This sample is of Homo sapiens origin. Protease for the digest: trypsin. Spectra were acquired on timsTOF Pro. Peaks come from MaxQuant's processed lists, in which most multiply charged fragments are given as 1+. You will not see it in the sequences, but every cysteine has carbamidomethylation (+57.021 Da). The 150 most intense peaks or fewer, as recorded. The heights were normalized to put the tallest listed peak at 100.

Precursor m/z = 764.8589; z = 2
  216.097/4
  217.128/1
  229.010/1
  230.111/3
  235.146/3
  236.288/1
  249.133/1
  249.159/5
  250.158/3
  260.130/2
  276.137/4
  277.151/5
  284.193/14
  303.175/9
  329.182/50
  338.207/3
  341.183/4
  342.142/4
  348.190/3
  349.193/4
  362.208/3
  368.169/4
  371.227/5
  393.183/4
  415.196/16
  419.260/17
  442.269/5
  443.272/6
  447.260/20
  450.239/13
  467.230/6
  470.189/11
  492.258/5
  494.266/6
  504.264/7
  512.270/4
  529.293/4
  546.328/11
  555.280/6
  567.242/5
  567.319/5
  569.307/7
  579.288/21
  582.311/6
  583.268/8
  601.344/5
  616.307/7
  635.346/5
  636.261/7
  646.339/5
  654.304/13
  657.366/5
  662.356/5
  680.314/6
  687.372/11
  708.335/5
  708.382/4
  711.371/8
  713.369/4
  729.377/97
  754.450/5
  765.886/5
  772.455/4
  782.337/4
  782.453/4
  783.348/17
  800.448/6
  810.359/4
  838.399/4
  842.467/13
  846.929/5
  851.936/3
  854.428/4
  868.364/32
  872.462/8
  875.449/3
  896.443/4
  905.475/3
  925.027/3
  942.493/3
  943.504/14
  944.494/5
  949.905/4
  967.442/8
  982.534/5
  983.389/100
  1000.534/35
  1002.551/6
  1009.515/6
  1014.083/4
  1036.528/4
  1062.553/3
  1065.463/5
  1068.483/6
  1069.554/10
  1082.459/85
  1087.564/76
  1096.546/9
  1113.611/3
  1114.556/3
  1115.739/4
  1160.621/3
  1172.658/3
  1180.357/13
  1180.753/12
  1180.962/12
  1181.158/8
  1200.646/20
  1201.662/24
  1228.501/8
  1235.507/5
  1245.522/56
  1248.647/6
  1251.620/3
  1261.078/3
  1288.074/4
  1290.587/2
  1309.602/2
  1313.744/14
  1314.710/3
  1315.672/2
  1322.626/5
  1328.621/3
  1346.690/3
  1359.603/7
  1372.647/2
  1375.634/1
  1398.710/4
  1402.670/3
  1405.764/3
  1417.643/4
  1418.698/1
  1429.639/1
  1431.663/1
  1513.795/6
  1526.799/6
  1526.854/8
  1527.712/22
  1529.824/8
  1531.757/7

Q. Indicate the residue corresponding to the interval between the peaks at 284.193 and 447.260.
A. The peaks are 163.067 apart, matching tyrosine (Y) with residue mass 163.063.

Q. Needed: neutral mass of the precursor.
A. In daltons, 1527.703, from (m/z − 1.00728) × 2.

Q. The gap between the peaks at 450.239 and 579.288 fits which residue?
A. The gap is 129.049, which matches glutamate (E), residue mass 129.043.

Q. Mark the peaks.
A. y(2) (303.175), y(3) (450.239), y(4) (579.288), y(5) (708.335), y(6) (868.364), y(7) (983.389), y(8) (1082.459), y(9) (1245.522), y(11) (1429.639), b(3) (284.193), b(4) (447.260), b(5) (546.328), y(9)-NH3 (1228.501), ALY internal (348.190)

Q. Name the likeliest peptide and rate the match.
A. VALYVDCEEFQR
Match probability: 0.99

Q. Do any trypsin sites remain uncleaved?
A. The peptide contains none.

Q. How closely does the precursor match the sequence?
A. Referenced to the computed m/z of 764.8587, the error is +0.3 ppm.

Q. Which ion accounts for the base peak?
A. m/z 983.389 is due to y(7), that is, the last 7 residues (DCEEFQR), charge 1+.